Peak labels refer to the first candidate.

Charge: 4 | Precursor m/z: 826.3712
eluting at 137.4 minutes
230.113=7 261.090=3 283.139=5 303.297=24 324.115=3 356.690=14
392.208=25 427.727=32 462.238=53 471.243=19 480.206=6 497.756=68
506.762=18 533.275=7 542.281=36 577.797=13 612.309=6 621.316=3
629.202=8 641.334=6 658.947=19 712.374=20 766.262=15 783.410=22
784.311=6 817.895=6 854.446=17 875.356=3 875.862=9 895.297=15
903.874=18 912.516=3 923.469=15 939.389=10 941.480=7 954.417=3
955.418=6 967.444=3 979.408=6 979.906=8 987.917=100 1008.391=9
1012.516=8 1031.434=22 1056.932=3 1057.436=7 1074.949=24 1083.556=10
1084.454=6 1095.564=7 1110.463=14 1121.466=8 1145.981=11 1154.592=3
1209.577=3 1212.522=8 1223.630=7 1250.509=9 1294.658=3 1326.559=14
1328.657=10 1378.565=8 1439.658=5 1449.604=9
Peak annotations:
230.11  internal AAS
283.14  internal PAGG
324.12  y2
356.69  b8^2
392.21  b9^2
427.73  b10^2
462.24  b11-H2O^2
471.24  b11^2
480.21  y4
497.76  b12-H2O^2
506.76  b12^2
533.28  b13-H2O^2
542.28  b13^2
577.80  b14^2
612.31  b15-H2O^2
621.32  b15^2
629.20  y5
641.33  b7
658.95  y19^3
712.37  b8
766.26  y6
783.41  b9
854.45  b10
875.36  y16^2
895.30  y7
903.87  y17^2
923.47  b11-H2O
939.39  y18^2
941.48  b11
979.41  y19-NH3^2
979.91  y19-NH3^2 iso1
987.92  y19^2
1008.39  y8
1012.52  b12
1031.43  y20^2
1074.95  y21^2
1083.56  b13
1110.46  y22^2
1121.47  y9
1145.98  y23^2
1154.59  b14
1250.51  y10
1328.66  b16
1378.57  y11
1449.60  y12
Putative peptide: RPAASSAAAASAAASSPAGGGGEAQELLEHC(mmts)GVC(mmts)R
Estimated confidence: 99%
Molecular formula: C131H216N44O48S4
Calculated mass: 3301.4696 Da
Share of listed intensity explained: 86%
Cleavages seen: 23 of 34
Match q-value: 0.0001
Order not shown by the fragments: R1-A7, G20-E23, G32-V33, C34-R35

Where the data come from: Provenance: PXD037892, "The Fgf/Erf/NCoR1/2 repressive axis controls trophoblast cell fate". Organism: Mus musculus. Sample conditions: strain: TSGFP trophoblast stem cell line; material: trophoblast stem cells; genotype: Tbl1x-3xFlag overexpression; treatment: PD0325901; dose: 3 µM; extract: anti-FLAG co-immunoprecipitation of nuclear extract, on-bead digest; method: Q Exactive HF. Protein cleavage by trypsin. Fragmented by HCD.